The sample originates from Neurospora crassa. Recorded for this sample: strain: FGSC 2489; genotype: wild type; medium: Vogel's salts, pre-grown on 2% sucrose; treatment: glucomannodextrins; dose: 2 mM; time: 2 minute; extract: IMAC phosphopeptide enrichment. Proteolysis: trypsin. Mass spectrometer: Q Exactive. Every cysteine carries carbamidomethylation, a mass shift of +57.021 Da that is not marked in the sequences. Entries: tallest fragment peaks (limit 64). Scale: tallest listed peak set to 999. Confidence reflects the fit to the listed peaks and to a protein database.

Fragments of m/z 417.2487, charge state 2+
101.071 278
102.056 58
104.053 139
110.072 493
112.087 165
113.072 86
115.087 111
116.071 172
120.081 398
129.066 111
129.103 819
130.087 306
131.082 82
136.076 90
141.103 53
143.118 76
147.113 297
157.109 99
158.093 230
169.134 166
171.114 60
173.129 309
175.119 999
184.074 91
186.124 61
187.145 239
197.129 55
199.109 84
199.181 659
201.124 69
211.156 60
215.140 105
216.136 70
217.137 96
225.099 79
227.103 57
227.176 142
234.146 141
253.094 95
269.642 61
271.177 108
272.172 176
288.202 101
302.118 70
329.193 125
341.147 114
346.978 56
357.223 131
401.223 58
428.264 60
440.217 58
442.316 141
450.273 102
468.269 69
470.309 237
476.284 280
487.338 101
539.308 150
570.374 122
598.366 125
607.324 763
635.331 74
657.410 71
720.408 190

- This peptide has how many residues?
  Residues: 7.

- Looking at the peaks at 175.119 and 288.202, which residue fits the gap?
  The gap is 113.083, which matches leucine or isoleucine (L/I), residue mass 113.084.

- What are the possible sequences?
  LLMSTLR (confidence 0.99)

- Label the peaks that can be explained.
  {"104.053": "imm M", "112.087": "imm R-NH3", "157.109": "y1-H2O", "158.093": "y1-NH3", "175.119": "y1", "199.181": "a2", "227.176": "b2", "271.177": "y2-NH3", "288.202": "y2", "476.284": "y4", "607.324": "y5", "720.408": "y6"}

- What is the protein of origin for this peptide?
  Branched-chain-amino-acid aminotransferase (NCU04292, Q1K779), residues 138 to 144.

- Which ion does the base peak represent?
  Assignment for m/z 175.119: y1, i.e. the last residue (R), charge 1+.

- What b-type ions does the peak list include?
  b2.

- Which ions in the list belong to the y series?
  y1, y2, y4, y5 and y6.